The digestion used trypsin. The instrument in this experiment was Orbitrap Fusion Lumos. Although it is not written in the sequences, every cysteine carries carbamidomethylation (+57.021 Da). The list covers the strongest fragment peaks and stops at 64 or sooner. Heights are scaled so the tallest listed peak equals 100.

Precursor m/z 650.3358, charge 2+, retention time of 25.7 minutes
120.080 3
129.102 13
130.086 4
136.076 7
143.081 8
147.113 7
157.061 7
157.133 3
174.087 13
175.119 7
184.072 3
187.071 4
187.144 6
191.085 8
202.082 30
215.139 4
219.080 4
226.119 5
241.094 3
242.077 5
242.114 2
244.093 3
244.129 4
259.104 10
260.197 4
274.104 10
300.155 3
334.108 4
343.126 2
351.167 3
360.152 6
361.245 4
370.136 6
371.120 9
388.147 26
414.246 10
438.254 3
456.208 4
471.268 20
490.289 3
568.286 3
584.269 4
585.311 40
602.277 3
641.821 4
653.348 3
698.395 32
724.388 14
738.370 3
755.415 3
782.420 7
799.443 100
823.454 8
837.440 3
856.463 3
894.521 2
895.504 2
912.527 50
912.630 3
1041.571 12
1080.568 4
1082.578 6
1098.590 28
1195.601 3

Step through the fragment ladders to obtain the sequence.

With m/z 650.3358 and charge 2+, the precursor has a neutral mass of 1298.657 Da.

The y series is read from the C-terminus and starts from water plus a proton (19.018):
y1 175.119: +156.101 = R
y ion 414.246: +239.127 = an open gap
y ion 471.268: +57.022 = G
y ion 585.311: +114.043 = N
y ion 698.395: +113.084 = L/I
y ion 799.443: +101.048 = T
y ion 912.527: +113.084 = L/I
y ion 1041.571: +129.044 = E
y ion 1098.590: +57.019 = G
How far from the last y ion to MH+? 201.07 = tentatively N + S, order unknown

b ions in order from the N-terminus, measured from a proton (1.007):
b2 202.082: +201.075 = tentatively N + S, order unknown
b3 259.104: +57.022 = G
b4 388.147: +129.043 = E
b6 602.277: +214.130 = tentatively L/I + T, order unknown

Result: <201.075>GELTLNG<239.127>R, incomplete where a mass is shown. Leu and Ile weigh the same, so both are written L.

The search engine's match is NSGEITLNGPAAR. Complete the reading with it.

NS weighs 201.075, for the gap of 201.075.
PAA weighs 239.127, for the gap of 239.127.
Its calculated mass is 1298.658 Da, and the precursor gives 1298.657.

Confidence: 0.99
Marked peaks:
- internal AA, 143.081
- a2+, 174.087
- y1+, 175.119
- b2-H2O+, 184.072
- internal GE, 187.071
- internal IT-CO, 187.144
- b2+, 202.082
- internal IT, 215.139
- internal GPA, 226.119
- b3-H2O+, 241.094
- b3-NH3+, 242.077
- b3+, 259.104
- internal SGE, 274.104
- internal GEI, 300.155
- a4+, 360.152
- b4-H2O+, 370.136
- b4-NH3+, 371.120
- b4+, 388.147
- y4+, 414.246
- y5+, 471.268
- y6-NH3+, 568.286
- b6-H2O+, 584.269
- y6+, 585.311
- b6+, 602.277
- precursor-NH3++, 641.821
- y7+, 698.395
- y8-NH3+, 782.420
- y8+, 799.443
- y9-H2O+, 894.521
- y9-NH3+, 895.504
- y9+, 912.527
- y10+, 1041.571
- y11+, 1098.590